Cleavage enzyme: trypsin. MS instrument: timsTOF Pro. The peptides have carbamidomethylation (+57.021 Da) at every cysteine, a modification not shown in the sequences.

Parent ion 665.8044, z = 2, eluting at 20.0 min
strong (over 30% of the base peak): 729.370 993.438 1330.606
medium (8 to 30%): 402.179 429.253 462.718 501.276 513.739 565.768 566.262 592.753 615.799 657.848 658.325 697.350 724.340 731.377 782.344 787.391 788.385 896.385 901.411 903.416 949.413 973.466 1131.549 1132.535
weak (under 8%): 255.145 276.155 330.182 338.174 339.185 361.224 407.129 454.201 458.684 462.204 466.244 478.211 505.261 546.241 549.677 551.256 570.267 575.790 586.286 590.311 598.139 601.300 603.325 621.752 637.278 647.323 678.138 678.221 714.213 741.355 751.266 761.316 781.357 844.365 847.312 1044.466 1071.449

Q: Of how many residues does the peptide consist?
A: Its length is 12 residues.

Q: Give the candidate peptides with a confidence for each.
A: SHIPDGPGYMEK, probability 99%

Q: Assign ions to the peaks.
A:
mz,ion
276.16,y2
462.72,b9^2+
570.27,y4
592.75,b11^2+
724.34,y6
781.36,y7
896.39,y8
993.44,y9
1330.61,p

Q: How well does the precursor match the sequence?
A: Calculation gives m/z 665.8084, hence an error of -6.1 ppm.

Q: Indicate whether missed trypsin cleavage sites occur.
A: No missed sites.